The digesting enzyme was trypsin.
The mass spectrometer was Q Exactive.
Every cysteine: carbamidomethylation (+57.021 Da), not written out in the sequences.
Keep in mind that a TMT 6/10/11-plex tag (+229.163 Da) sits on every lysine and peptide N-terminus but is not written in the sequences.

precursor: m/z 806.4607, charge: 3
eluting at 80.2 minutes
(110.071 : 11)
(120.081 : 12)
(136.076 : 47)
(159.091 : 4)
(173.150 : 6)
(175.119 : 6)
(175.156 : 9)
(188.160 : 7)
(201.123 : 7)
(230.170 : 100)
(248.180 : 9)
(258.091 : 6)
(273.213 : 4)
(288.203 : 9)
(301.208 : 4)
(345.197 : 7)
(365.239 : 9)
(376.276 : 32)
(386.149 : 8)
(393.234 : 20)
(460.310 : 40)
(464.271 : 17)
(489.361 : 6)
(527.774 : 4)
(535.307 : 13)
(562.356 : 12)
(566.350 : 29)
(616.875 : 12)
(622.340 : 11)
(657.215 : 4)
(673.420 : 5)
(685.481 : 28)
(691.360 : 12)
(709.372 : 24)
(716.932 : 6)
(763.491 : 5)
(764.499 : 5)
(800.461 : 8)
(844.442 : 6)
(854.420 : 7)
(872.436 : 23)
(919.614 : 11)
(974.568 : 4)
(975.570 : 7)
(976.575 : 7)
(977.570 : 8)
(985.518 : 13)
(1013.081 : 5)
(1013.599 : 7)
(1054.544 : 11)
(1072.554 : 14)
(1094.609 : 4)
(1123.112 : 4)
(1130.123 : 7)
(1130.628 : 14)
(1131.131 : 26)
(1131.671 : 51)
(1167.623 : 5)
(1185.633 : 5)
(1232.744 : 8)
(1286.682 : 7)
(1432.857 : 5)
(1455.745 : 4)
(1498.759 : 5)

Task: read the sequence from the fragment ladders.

The neutral mass is 2416.360 Da for the 3+ precursor at m/z 806.4607.

The y series is read from the C-terminus and starts from water plus a proton (19.018):
y1 376.276: +357.258 = K(+229.16)
y2 562.356: +186.080 = W
y3 919.614: +357.258 = K(+229.16)
y(n) 1232.744: +313.130 = an unread stretch
y(n) 1432.857: +200.113 = a gap that could be L/I + S, or T + V
What is left from the last y ion to MH+: 984.51 = an unread stretch

For the b series, read from the N-terminus and start from a proton (1.007):
b1 393.234: +392.227 = Y with the terminal +229.16
b2 464.271: +71.037 = A
b3 535.307: +71.036 = A
b4 622.340: +87.033 = S
b5 709.372: +87.032 = S
b6 872.436: +163.064 = Y
b7 985.518: +113.082 = L/I
b8 1072.554: +87.036 = S
b9 1185.633: +113.079 = L/I
b10 1286.682: +101.049 = T
b12 1498.759: +212.077 = a gap that could be D + P
End of the b ladder to MH+ - H2O: 900.60 = an unread stretch

Sequence with mass gaps: YAASSYLSLT[gap 212.077]KWK. L = Leu or Ile.

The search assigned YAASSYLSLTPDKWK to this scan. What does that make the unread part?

PD accounts for the 212.077 gap (calc. 212.080).
Peptide mass: 2416.361 Da (calculated).

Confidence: secure
Peaks accounted for: y1 = 376.276, y2 = 562.356, y3 = 919.614, y3^2 = 460.310, y5^2 = 566.350, y6 = 1232.744, y6^2 = 616.875, y7^2 = 673.420, y8 = 1432.857, y8^2 = 716.932, y14^2 = 1013.081, b1 = 393.234, b2 = 464.271, b3 = 535.307, b4 = 622.340, b5 = 709.372, b6 = 872.436, b7 = 985.518, b8 = 1072.554, b9 = 1185.633, b10 = 1286.682, b12 = 1498.759, b5-H2O = 691.360, b6-H2O = 854.420, b8-H2O = 1054.544, b9-H2O = 1167.623, a1 = 365.239, a6 = 844.442, precursor-H2O^3 = 800.461, internal LS = 201.123, immonium Y = 136.076, immonium W = 159.091, cleaved tag = 230.170